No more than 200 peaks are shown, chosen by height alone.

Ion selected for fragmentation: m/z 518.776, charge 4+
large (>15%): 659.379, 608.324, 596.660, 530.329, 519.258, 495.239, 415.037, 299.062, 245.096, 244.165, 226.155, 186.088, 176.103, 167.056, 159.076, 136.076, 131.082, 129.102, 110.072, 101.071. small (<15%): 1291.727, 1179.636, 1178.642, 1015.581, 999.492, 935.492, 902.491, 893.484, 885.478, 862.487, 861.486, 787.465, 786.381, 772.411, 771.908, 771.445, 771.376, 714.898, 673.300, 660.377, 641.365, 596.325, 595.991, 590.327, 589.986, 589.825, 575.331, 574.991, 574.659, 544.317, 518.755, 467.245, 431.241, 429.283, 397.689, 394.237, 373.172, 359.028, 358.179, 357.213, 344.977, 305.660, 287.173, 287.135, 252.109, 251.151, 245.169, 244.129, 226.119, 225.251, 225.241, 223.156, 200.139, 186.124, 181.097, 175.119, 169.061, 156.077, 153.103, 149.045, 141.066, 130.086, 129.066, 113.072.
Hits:
#1 TGQPM(ox)IHIYLDKETGKPK - 99%
PTMs: oxidation on M5
Molecular formula: C92H150N24O28S
Theoretical neutral mass: 2071.0772 Da
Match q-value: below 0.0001
Species: Mus musculus
Neutral mass: 2071.075 Da
Order not fixed by the main ion series: T1-G2, P4-M5, G15-K16, P17-K18
Matched peaks: [(129.10, "y1-H2O"), (244.17, "y2"), (101.07, "Q immonium"), (159.08, "b2"), (131.08, "a2"), (530.33, "y5"), (110.07, "H immonium"), (659.38, "y6"), (495.24, "internal PM(ox)IH"), (136.08, "Y immonium"), (226.16, "y2-H2O"), (608.32, "internal PM(ox)IHI"), (714.90, "y12^2"), (595.99, "y15^3"), (1178.64, "y10"), (902.49, "y8"), (287.14, "b3"), (1015.58, "y9"), (893.48, "y15^2"), (394.24, "y7^2"), (660.38, "y6 iso1"), (861.49, "y15-CH4SO^2"), (429.28, "y4"), (245.17, "y2 iso1"), (771.45, "y13^2"), (596.33, "y15^3 iso1"), (1179.64, "y10 iso1"), (1291.73, "y11"), (589.83, "y10^2"), (431.24, "y11^3"), (373.17, "internal DKE"), (641.37, "y6-H2O"), (787.47, "y7"), (358.18, "internal PM(ox)I"), (130.09, "y1-NH3"), (141.07, "b2-H2O"), (885.48, "y8-NH3"), (287.17, "internal TGK"), (357.21, "internal LDK")]

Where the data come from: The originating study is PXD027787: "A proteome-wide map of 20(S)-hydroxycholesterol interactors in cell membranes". Biological source: Mus musculus. Conditions of this sample: strain: NIH3T3; material: cell lysate; extract: biotinylated 20(S)-hydroxycholesterol probe pulldown. Proteins were cut into peptides with trypsin. Ion dissociation was performed by HCD.